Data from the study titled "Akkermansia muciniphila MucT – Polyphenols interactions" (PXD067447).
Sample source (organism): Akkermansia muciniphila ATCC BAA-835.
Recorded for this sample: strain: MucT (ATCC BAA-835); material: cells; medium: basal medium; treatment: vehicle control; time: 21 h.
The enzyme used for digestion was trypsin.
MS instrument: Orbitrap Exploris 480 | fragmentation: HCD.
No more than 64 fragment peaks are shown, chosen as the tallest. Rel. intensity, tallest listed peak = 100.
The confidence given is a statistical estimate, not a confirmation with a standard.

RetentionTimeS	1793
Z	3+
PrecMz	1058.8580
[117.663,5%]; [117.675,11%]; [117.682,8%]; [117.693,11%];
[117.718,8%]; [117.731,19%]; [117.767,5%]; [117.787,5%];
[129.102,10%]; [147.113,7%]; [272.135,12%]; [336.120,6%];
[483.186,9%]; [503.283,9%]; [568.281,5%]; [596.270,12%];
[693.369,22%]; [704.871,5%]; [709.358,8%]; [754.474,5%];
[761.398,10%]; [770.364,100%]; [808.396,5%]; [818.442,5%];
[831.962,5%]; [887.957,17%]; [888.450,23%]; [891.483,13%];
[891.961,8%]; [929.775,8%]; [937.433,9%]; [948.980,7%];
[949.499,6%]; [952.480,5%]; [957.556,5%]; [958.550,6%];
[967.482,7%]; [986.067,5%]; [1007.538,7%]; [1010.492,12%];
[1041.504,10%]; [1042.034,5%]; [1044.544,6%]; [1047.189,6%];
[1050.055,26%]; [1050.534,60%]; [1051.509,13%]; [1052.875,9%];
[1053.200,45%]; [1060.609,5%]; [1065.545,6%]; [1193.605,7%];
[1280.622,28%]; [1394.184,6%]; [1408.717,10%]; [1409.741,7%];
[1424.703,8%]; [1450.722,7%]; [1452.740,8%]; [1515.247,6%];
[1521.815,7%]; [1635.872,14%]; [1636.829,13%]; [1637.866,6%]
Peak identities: b13++ = 770.36, precursor-NH3+++ = 1053.20, y14 = 1635.87, b2 = 272.14, y1-H2O = 129.10, b18++ = 1041.50, b6 = 761.40, y4 = 503.28, b12 = 1424.70, y1 = 147.11
Candidate: RDGRYIEQVGSYDPMKEGVNYTINLEK (90%)
Mods: none; Error: +2.2 ppm; Matched intensity: 29%; Residues the ladder does not order: R1-D2, G3-I6, E7-Y12, P14-G18, V19-I23, N24-E26